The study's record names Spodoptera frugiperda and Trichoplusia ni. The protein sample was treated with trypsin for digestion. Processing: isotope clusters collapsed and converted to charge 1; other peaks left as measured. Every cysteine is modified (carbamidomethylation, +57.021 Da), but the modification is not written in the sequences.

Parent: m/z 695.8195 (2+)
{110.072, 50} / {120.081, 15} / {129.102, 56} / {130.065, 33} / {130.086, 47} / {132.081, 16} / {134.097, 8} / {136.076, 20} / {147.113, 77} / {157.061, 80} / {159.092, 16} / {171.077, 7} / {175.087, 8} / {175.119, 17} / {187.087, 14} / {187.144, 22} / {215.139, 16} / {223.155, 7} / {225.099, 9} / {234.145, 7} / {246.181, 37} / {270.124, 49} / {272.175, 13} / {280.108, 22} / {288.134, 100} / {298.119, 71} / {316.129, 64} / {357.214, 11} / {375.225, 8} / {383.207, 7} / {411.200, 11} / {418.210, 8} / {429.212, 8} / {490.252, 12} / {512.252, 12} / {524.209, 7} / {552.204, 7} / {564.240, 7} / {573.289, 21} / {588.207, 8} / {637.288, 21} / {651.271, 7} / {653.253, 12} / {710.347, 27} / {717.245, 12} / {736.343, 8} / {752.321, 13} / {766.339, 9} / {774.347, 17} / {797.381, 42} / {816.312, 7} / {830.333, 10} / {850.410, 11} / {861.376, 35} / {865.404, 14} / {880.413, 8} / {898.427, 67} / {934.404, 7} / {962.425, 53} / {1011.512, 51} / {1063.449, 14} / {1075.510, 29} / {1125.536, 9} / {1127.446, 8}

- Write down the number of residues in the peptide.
  The peptide has 11 residues.

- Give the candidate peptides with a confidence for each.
  1. EWLTSHM[Oxidation]DEVK (prob. 99%)

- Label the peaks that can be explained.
  y_1 (147.11) | y_2 (246.18) | y_3 (375.23) | y_4 (490.25) | y_5 (637.29) | y_6 (774.35) | y_7 (861.38) | y_8 (962.43) | y_9 (1075.51) | b_2 (316.13) | b_3 (429.21) | y_1-H2O (129.10) | y_1-NH3 (130.09) | y_3-H2O (357.21) | y_5-CH4SO (573.29) | y_6-CH4SO (710.35) | y_7-CH4SO (797.38) | y_8-CH4SO (898.43) | y_9-CH4SO (1011.51) | b_2-H2O (298.12) | b_3-H2O (411.20) | b_4-H2O (512.25) | b_6-H2O (736.34) | b_9-H2O (1127.45) | a_2 (288.13) | int(LT-CO) (187.14) | int(LT) (215.14) | int(SH) (225.10) | imm H (110.07) | imm W (159.09)

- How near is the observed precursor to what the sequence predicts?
  The calculated m/z equals 695.8190; accordingly, the error equals +0.7 ppm.

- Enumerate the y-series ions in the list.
  y1, y2, y3, y4, y5, y6, y7, y8 and y9.

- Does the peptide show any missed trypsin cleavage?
  The peptide contains none.

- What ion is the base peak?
  The ion at m/z 288.134 is a_2, corresponding to the first 2 residues (EW), charge 1+, minus CO.